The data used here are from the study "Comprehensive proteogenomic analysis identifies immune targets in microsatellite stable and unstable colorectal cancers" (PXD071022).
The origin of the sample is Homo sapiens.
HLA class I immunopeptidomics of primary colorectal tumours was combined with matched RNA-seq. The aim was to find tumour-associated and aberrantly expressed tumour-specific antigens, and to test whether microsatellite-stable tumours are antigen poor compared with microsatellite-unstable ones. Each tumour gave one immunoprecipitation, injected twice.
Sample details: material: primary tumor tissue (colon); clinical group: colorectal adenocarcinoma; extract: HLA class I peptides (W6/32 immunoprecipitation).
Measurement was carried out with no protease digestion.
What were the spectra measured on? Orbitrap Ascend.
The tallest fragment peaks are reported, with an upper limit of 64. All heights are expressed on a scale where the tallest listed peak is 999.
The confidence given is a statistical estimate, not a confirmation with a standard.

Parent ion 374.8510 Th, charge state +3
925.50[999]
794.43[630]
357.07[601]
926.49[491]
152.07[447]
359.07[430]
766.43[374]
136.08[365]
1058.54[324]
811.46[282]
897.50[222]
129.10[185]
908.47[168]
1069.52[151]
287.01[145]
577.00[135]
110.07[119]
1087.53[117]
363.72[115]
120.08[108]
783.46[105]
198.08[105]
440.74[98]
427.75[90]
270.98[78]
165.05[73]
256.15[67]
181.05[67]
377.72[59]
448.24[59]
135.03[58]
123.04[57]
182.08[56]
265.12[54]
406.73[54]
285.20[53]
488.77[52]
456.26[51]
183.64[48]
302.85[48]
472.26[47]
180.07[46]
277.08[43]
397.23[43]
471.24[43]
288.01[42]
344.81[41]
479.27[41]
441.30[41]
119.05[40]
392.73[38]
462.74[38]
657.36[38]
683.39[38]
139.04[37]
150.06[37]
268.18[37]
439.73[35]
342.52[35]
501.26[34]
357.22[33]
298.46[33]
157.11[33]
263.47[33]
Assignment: RKVGSEHM[Oxidation]Y [0.99]
Chemical formula: C47H75N15O15S | Explained intensity: 22% | Bonds covered: 5 of 8 | Taxon: Homo sapiens | Order not fixed by the main ion series: R1-K2, V3-G4, S5-E6
What each peak is: 110.07: H immonium; 136.08: Y immonium; 182.08: y1; 183.64: b3-H2O²⁺; 256.15: b5-NH3²⁺; 265.12: y2-CH4SO; 268.18: b2-NH3; 285.20: b2; 441.30: b4; 471.24: b8²⁺; 657.36: b6; 766.43: a7; 794.43: b7